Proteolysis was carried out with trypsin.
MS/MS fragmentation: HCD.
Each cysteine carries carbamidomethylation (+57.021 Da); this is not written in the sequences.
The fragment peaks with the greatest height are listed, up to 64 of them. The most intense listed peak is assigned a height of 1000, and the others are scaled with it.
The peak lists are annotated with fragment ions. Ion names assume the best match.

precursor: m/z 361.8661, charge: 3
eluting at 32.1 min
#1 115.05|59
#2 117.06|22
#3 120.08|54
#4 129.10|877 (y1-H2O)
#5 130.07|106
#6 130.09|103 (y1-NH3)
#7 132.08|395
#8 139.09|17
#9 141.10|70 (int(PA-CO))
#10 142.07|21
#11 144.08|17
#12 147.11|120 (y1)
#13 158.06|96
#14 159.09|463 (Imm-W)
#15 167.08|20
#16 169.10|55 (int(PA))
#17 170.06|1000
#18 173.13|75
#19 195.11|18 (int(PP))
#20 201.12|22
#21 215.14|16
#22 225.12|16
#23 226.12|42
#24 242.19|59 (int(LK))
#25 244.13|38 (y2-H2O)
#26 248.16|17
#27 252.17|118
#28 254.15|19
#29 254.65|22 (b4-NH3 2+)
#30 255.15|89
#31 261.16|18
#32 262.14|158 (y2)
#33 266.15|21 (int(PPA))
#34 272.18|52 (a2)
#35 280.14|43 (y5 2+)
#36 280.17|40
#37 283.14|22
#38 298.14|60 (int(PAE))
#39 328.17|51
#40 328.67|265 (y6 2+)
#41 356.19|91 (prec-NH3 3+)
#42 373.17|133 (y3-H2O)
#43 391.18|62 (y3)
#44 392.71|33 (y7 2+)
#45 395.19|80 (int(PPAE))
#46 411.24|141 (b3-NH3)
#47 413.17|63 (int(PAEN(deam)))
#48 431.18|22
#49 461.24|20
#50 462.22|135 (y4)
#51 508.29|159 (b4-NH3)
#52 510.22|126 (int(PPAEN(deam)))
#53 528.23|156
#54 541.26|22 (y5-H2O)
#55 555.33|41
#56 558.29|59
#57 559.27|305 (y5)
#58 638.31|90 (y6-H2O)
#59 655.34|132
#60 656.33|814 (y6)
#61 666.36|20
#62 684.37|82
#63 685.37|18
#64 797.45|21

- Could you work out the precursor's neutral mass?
  Subtract 1.00728 from the m/z and multiply the result by 3: 1082.576 Da.

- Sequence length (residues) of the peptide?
  The peptide is 9 residues long.

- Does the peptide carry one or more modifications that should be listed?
  The answer is yes: deamidation on N8.

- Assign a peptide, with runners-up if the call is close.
  WLKPPAEN(deam)K [0.99]